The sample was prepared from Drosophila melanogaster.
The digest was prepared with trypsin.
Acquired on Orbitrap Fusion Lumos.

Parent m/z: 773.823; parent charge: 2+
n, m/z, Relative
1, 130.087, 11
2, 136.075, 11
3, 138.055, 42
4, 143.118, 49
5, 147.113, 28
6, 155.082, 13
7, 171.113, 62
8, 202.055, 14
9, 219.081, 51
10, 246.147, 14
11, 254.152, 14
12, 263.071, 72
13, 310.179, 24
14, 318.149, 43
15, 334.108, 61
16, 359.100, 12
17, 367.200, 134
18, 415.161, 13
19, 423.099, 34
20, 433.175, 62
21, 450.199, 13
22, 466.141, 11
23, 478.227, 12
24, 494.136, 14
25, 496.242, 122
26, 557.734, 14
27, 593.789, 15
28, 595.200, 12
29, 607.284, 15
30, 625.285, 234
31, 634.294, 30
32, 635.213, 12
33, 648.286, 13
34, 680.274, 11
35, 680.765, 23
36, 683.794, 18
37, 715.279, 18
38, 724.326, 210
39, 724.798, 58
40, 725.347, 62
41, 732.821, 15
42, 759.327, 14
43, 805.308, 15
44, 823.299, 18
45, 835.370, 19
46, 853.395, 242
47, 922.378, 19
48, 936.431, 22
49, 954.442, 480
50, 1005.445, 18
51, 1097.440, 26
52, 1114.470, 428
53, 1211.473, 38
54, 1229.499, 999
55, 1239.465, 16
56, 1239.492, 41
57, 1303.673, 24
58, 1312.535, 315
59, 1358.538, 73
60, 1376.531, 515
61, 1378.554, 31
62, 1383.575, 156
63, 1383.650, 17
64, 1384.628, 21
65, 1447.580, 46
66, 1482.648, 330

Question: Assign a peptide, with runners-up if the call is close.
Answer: VAM[+15.9949]DC[+57.0215]TEVEEGYK
How sure: confident
Next best: none in contention

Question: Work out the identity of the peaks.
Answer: {"y1 +K": 147.113, "y2 +Y": 310.179, "y3 +G": 367.200, "y4 +E": 496.242, "y5 +E": 625.285, "y7 +EV": 853.395, "y8 +T": 954.442, "y9 +C[+57.0215]": 1114.470, "y9^2": 557.734, "y10 +D": 1229.499, "y11 +M[+15.9949]": 1376.531, "y12 +A": 1447.580, "b2 +VA": 171.113, "b3 +M[+15.9949]": 318.149, "b4 +D": 433.175, "b7 +C[+57.0215]TE": 823.299, "b8 +V": 922.378, "y1-17": 130.087, "y4-18": 478.227, "y8-18": 936.431, "y9-17": 1097.440, "y10-18": 1211.473, "y11-64": 1312.535, "y11-18": 1358.538, "y12-64": 1383.575, "y12-18^2": 715.279, "b3-64": 254.152, "b4-18": 415.161, "a2": 143.118, "internal-AM[+15.9949]": 219.081, "internal-M[+15.9949]D": 263.071, "internal-AM[+15.9949]D": 334.108, "internal-M[+15.9949]DC[+57.0215]": 423.099, "internal-AM[+15.9949]DC[+57.0215]": 494.136, "imm(Y)": 136.075}

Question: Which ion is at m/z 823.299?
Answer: The peak at m/z 823.299 is b7: the first 7 residues (VAMDCTE), charge 1+.

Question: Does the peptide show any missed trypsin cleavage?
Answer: There are none.

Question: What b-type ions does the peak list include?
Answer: b2, b3, b4, b7 and b8.